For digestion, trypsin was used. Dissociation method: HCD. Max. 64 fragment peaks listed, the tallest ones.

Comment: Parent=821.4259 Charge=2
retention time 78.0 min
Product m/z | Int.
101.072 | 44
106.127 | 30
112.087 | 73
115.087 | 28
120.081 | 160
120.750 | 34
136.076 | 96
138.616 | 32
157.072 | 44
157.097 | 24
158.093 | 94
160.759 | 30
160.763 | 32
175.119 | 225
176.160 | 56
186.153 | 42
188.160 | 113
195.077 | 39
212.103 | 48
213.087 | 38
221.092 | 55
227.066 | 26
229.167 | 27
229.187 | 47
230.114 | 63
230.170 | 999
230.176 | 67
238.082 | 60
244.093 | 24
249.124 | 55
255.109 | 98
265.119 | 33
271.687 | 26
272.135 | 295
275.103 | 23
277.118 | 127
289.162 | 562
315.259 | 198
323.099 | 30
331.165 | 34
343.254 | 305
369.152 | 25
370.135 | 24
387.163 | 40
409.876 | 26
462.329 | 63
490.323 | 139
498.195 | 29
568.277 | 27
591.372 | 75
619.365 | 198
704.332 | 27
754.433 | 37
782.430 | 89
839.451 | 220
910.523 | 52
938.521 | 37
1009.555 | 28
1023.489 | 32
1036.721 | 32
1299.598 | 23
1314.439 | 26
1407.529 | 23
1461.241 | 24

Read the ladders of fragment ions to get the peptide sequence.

The neutral mass calculated from the precursor m/z 821.4259 and charge 2+ is 1640.837 Da.

With water plus a proton (19.018) as the starting point, the y ladder from the C-terminus reads:
y1 175.119: +156.101 = R
y2 289.162: +114.043 = N
y? 704.332: +415.170 = a gap, not read here
y? 1023.489: +319.157 = maybe R + Y; order not shown
y? 1299.598: +276.109 = maybe E + F; order not shown
From: last y ion; to: whole peptide (MH+); difference: 342.25 = L/I with the terminal +229.16

The b-ion series, read from the N-terminus, with a start of 1.007 (one proton):
b1 343.254: +342.247 = L/I with the terminal +229.16
b2 490.323: +147.069 = F
b3 619.365: +129.042 = E
b4 782.430: +163.065 = Y
b5 839.451: +57.021 = G
b6 938.521: +99.070 = V
b7 1009.555: +71.034 = A

Given the precursor mass, the b ion at 1009.555 and the y ion at 289.162 break bonds that are 344.13 apart: a gap, not read here

These steps get as far as (tmt)-LFEYGVA[344.13]NR, leaving the gaps open. L is written for L/I.

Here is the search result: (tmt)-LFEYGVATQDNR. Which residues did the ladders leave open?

TQD weighs 344.133, for the gap of 344.13.
Its calculated mass is 1640.836 Da, and the precursor gives 1640.837.

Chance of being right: 99%
Fragment ions:
101.072 → immonium Q
112.087 → immonium R-NH3
120.081 → immonium F
136.076 → immonium Y
157.097 → int. GV
158.093 → y1-NH3
175.119 → y1
212.103 → int. TQ-H2O
221.092 → int. YG
230.114 → int. TQ
230.170 → tag ion
244.093 → int. QD
249.124 → int. FE-CO
272.135 → y2-NH3
277.118 → int. FE
289.162 → y2
315.259 → a1
343.254 → b1
387.163 → y3-NH3
462.329 → a2
490.323 → b2
591.372 → a3
619.365 → b3
704.332 → y6
754.433 → a4
782.430 → b4
839.451 → b5
910.523 → a6
938.521 → b6
1009.555 → b7
1023.489 → y9
1299.598 → y11